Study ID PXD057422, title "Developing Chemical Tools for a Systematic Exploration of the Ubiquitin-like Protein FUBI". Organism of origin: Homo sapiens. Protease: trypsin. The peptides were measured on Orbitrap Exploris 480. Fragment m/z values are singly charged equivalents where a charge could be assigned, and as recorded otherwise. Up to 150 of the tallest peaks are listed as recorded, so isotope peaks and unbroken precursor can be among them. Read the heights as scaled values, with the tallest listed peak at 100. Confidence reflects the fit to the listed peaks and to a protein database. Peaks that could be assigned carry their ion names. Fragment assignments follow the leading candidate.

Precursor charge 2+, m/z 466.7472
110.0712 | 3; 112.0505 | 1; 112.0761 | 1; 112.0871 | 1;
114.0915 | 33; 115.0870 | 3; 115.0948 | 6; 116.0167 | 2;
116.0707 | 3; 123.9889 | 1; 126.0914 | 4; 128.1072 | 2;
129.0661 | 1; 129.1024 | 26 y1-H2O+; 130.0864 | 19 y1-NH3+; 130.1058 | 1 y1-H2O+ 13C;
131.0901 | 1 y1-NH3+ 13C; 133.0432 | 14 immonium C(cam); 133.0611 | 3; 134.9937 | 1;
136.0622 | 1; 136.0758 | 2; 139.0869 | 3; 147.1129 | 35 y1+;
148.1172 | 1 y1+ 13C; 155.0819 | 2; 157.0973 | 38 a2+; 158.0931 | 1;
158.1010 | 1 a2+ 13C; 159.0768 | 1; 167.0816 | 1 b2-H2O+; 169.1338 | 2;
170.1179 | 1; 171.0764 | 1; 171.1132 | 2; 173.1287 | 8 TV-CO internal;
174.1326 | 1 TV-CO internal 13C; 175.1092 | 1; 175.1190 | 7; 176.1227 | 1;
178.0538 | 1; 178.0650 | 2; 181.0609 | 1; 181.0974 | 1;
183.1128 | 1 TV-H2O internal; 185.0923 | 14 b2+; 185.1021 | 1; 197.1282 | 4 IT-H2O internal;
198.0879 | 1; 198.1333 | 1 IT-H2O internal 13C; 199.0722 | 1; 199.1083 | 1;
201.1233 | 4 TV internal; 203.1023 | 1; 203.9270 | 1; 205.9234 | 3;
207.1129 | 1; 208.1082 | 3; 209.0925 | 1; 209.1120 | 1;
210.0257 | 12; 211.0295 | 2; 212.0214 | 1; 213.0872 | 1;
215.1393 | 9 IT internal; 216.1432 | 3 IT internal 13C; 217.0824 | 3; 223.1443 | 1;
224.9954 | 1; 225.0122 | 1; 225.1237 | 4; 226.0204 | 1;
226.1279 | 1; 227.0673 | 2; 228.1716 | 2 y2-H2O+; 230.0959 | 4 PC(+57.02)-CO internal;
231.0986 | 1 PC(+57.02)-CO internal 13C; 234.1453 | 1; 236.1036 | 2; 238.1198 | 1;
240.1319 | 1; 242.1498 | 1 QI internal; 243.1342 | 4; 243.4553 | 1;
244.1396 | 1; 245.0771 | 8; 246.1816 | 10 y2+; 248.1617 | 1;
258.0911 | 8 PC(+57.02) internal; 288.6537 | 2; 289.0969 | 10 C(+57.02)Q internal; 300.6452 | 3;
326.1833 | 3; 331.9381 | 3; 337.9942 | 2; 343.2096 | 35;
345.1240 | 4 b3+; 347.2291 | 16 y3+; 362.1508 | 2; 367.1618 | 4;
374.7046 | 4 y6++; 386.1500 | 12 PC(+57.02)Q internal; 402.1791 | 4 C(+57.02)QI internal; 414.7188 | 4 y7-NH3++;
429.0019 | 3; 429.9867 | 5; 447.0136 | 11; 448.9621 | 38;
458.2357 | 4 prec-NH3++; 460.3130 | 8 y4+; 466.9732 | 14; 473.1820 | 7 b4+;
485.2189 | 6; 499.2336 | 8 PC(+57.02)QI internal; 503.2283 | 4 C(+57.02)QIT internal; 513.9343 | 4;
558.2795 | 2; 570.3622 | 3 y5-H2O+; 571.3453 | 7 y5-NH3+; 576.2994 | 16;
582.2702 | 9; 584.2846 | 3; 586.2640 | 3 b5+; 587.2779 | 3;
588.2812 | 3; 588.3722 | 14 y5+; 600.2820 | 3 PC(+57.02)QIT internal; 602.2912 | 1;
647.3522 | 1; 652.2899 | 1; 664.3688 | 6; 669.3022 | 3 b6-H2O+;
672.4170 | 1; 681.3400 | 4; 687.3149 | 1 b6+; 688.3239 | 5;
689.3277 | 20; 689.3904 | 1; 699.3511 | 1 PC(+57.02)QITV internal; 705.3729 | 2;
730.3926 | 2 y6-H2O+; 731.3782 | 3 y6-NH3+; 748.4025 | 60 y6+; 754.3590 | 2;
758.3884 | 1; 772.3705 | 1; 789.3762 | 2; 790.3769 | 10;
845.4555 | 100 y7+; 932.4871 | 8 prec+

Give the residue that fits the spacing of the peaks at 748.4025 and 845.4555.
A difference of 97.0530 is observed; it matches proline (P), residue mass 97.0528.

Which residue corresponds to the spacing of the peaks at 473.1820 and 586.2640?
The gap amounts to 113.0820; the matching residue is leucine or isoleucine (L/I) at residue mass 113.0841.

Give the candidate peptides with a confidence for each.
SPC(+57.02)QITVK [0.99]

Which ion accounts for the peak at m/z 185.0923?
The ion at m/z 185.0923 is b2+, corresponding to the first 2 residues (SP), charge 1+.

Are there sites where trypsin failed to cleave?
No missed sites.

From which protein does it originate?
Ubiquitin carboxyl-terminal hydrolase 16 (USP16, Q9Y5T5), residues 189 to 196.

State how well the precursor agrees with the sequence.
The expected m/z is 466.7471, making the error +0.2 ppm.